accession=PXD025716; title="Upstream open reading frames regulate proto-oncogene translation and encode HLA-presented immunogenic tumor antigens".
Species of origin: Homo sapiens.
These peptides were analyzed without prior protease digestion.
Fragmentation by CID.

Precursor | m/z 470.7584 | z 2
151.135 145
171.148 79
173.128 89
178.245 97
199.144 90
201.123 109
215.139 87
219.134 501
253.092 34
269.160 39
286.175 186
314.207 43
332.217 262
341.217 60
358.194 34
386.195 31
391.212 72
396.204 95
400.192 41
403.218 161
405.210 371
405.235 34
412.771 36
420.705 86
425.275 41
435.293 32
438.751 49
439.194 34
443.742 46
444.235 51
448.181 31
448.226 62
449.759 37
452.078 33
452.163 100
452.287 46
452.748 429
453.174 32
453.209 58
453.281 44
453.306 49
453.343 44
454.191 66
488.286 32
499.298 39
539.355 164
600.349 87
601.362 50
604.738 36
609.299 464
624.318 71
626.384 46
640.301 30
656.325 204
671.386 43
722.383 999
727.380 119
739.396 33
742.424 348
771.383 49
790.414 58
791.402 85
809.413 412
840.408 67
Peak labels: 219.134 -> y2 +SL; 332.217 -> y3 +L; 253.092 -> b2 +DH; 439.194 -> b4 +SV; 609.299 -> b6 +GL; 722.383 -> b7 +L; 809.413 -> b8 +S; 405.210 -> b8^2; 201.123 -> y2-H2O; 314.207 -> y3-H2O; 791.402 -> b8-H2O; 396.204 -> b8-H2O^2
Possible peptides:
1) DHSVGLLSL: very high, 99%
PTMs: none | Molecular formula: C41H69N11O14 | Share of listed intensity explained: 45% | Backbone bonds with an ion: 5 of 8 | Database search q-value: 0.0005 | Source protein: WD repeat-containing protein 7 (WDR7, Q9Y4E6) | Protein positions: 539-547